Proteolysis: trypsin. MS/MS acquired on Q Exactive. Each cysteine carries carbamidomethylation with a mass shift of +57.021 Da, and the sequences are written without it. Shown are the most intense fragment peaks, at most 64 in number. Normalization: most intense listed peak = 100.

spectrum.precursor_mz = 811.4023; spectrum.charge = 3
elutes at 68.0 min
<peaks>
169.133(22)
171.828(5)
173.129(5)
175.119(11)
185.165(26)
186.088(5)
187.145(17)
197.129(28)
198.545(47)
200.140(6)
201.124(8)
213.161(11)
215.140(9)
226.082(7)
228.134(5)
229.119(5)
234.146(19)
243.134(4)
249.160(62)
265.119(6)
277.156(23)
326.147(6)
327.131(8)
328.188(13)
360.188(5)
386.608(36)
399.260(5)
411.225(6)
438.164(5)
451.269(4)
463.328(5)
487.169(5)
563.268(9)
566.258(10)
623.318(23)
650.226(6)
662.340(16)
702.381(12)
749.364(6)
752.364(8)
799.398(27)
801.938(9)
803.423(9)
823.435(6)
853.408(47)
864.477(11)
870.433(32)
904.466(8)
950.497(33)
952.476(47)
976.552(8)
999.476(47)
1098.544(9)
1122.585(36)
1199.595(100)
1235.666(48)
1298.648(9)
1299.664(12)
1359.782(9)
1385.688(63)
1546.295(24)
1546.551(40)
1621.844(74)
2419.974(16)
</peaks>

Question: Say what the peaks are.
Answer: 234.146 -> y2 +SK, 563.268 -> y5 +EAE, 662.340 -> y6 +V, 799.398 -> y7 +H, 870.433 -> y8 +A, 999.476 -> y9 +E, 1098.544 -> y10 +V, 1199.595 -> y11 +T, 1298.648 -> y12 +V, 1385.688 -> y13 +S, 277.156 -> b2 +LY, 853.408 -> y8-17, 249.160 -> a2

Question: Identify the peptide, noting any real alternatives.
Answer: LYENTQANLSVTVEAHVEAESK
Match probability: 99%

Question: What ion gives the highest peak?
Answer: Peak m/z 1199.595 -> y11: the last 11 residues (TVEAHVEAESK), charge 1+.

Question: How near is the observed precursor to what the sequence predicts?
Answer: -0.7 ppm, based on a calculated m/z of 811.4028.

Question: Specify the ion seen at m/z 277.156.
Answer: It is b2 at m/z 277.156: the first 2 residues (LY), charge 1+.